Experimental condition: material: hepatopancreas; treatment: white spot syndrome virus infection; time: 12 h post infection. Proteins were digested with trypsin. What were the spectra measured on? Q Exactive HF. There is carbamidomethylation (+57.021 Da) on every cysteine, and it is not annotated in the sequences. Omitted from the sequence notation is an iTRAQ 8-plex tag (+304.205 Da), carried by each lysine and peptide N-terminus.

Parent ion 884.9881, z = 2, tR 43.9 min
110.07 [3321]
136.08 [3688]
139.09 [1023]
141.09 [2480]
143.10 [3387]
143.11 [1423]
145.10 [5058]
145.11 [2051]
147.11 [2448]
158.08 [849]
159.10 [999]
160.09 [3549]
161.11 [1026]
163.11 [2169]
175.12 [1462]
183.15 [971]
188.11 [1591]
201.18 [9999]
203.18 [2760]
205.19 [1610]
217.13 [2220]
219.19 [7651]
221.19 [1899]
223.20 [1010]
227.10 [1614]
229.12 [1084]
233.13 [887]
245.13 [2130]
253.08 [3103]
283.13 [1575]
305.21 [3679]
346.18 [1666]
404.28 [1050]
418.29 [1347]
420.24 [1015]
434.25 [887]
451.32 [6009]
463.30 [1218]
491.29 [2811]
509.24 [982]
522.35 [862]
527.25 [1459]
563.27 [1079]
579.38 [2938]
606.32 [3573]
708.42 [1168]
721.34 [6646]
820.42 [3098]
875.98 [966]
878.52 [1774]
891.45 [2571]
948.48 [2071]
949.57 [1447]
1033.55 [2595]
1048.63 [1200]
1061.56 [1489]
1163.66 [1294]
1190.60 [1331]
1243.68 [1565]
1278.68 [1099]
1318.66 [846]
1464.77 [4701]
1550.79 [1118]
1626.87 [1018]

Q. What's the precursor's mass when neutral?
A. 1767.962 Da, where the mass equals 2 times (m/z − 1.00728).

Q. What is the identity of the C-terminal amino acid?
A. Lysine, K.

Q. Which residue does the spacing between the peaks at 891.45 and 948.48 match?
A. They sit 57.03 apart, and that matches glycine (G) (residue mass 57.02).

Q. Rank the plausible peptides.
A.
1. WDDVAGLEGAK (confidence 99%)

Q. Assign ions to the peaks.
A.
ion	m/z
y_1	451.32
y_2	522.35
y_3	579.38
y_4	708.42
y_6	878.52
y_7	949.57
y_8	1048.63
y_9	1163.66
y_10	1278.68
b_1	491.29
b_2	606.32
b_3	721.34
b_4	820.42
b_5	891.45
b_6	948.48
b_7	1061.56
b_8	1190.60
b_10	1318.66
a_1	463.30
precursor-H2O++	875.98

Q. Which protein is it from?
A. vesicle-fusing ATPase (C7M84_015803, A0A3R7PBU3), residues 126 to 136.

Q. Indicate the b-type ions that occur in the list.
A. b1, b2, b3, b4, b5, b6, b7, b8 and b10.

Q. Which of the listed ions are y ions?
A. y1, y2, y3, y4, y6, y7, y8, y9 and y10.